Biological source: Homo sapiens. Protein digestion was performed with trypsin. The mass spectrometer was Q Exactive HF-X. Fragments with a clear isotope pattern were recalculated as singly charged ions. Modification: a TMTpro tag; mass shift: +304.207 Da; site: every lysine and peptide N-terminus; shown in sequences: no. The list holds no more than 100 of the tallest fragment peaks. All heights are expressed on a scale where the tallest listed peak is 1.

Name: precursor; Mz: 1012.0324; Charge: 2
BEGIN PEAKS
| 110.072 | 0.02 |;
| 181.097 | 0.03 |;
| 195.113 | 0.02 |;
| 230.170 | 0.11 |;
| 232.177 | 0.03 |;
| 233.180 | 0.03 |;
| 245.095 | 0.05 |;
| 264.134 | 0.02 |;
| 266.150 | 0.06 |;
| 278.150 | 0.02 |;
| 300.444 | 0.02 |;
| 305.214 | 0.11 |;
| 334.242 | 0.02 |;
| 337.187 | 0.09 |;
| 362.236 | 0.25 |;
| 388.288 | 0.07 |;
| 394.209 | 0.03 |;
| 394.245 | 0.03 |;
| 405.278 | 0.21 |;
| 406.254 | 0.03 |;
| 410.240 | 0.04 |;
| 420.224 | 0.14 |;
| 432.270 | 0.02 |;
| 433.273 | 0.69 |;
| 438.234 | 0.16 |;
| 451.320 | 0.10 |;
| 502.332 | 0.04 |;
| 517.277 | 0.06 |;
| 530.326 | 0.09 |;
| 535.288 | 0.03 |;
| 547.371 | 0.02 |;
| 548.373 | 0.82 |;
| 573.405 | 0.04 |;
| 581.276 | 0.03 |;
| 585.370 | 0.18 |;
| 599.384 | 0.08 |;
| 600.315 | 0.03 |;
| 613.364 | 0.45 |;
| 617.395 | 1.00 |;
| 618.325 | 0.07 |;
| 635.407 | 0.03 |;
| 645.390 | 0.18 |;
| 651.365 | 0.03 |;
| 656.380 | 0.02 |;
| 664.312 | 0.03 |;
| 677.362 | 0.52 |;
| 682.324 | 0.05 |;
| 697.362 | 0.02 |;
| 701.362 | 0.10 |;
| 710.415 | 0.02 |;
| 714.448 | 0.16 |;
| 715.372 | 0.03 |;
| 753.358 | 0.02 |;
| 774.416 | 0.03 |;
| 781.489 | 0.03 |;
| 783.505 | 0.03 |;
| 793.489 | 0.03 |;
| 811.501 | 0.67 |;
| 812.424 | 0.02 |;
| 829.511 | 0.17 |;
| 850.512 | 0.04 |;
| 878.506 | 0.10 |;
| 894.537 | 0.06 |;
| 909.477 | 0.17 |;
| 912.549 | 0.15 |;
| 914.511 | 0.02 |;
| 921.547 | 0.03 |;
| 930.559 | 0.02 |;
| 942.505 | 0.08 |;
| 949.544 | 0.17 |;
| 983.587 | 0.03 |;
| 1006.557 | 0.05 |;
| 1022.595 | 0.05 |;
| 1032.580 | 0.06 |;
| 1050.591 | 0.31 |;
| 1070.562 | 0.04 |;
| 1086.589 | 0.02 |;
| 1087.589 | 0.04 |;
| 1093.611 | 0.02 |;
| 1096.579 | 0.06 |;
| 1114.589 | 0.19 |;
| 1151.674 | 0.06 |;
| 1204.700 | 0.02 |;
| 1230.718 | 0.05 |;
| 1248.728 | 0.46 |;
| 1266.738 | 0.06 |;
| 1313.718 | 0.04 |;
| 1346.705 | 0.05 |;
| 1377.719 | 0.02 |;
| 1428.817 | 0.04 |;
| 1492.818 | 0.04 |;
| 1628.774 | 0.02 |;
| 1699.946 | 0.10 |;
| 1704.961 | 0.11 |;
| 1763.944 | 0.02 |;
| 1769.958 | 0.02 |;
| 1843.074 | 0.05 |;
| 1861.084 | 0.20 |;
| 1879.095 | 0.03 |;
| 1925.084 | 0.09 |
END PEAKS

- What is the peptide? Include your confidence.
  GAPM[Oxidation]PPAATPPS[Phospho]PK
Chance of being right: 99%

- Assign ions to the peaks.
  - int. PP, 195.11
- int. PM[Oxidation], 245.10
- int. PPA, 266.15
- intact tag, 305.21
- a(1), 334.24
- int. PPAA, 337.19
- b(1), 362.24
- a(2), 405.28
- b(2), 433.27
- int. PPAAT, 438.23
- y(1), 451.32
- a(3), 502.33
- b(3), 530.33
- int. PPAATP, 535.29
- y(2), 548.37
- int. PM[Oxidation]PPAA, 581.28
- b(4)-CH4SO, 613.36
- y(3)-H3PO4, 617.40
- b(4), 677.36
- y(3)-H2O, 697.36
- b(5)-CH4SO, 710.42
- y(4)-H3PO4, 714.45
- y(3), 715.37
- b(5), 774.42
- y(5)-H3PO4, 811.50
- y(4), 812.42
- b(7)-CH4SO, 878.51
- y(5), 909.48
- y(6)-H3PO4, 912.55
- a(7), 914.51
- b(7), 942.51
- b(8)-CH4SO, 949.54
- y(7)-H3PO4, 983.59
- b(9)-CH4SO, 1050.59
- a(9), 1086.59
- b(9)-H2O, 1096.58
- b(9), 1114.59
- y(9)-H3PO4, 1151.67
- y(10)-H3PO4, 1248.73
- y(10), 1346.71
- b(12)-H3PO4, 1377.72
- y(12)-H3PO4, 1492.82

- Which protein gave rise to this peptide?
  Nascent polypeptide-associated complex subunit alpha, muscle-specific form (NACA, E9PAV3), residues 1101 to 1114.

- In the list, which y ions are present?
  y1, y2, y3, y4, y5 and y10.

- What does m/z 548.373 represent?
  It is y(2) at m/z 548.373: the last 2 residues (PK), charge 1+.